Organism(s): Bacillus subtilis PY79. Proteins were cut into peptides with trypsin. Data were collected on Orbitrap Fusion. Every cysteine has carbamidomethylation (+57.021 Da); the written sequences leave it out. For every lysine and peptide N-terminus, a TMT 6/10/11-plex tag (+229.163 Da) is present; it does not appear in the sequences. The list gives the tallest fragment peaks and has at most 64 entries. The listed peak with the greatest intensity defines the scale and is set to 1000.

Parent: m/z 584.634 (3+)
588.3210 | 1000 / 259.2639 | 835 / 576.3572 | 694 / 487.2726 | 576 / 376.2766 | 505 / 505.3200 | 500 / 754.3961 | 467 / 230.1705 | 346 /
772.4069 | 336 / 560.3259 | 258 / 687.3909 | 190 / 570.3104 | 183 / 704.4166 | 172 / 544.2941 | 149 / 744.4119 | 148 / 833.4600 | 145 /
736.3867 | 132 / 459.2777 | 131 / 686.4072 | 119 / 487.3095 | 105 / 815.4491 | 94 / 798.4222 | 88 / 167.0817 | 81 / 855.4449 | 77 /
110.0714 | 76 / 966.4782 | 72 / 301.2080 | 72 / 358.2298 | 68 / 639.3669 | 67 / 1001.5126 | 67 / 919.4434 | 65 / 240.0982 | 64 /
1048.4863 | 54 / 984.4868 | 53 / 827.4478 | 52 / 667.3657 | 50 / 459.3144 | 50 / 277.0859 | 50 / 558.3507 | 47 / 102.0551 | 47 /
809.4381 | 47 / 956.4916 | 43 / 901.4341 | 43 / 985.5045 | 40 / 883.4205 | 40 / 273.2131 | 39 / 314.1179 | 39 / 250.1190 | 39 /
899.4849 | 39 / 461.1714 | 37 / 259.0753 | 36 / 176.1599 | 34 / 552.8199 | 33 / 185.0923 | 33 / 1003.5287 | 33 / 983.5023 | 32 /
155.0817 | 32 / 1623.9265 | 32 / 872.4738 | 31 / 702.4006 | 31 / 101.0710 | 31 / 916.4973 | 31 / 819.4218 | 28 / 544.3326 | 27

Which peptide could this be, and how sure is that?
{"AGETPSM[+15.9949]EQAEK": "near certain, 99%"}

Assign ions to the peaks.
mz,ion
101.0710,immonium Q
102.0551,immonium E
167.0817,internal PS-H2O
185.0923,internal PS
230.1705,cleaved tag
259.0753,internal M[+15.9949]E-H2O
273.2131,a1
277.0859,internal M[+15.9949]E
301.2080,b1
358.2298,b2
376.2766,y1
459.2777,a3
461.1714,internal PSM[+15.9949]E
487.2726,b3
487.3095,y2-H2O
505.3200,y2
558.3507,y3-H2O
560.3259,a4
570.3104,b4-H2O
576.3572,y3
588.3210,b4
667.3657,b5-H2O
686.4072,y4-H2O
687.3909,y4-NH3
704.4166,y4
744.4119,a6
754.3961,b6-H2O
772.4069,b6
815.4491,y5-H2O
833.4600,y5
855.4449,b7-CH4SO
901.4341,b7-H2O
916.4973,y6-CH4SO
919.4434,b7
984.4868,b8-CH4SO
1003.5287,y7-CH4SO
1048.4863,b8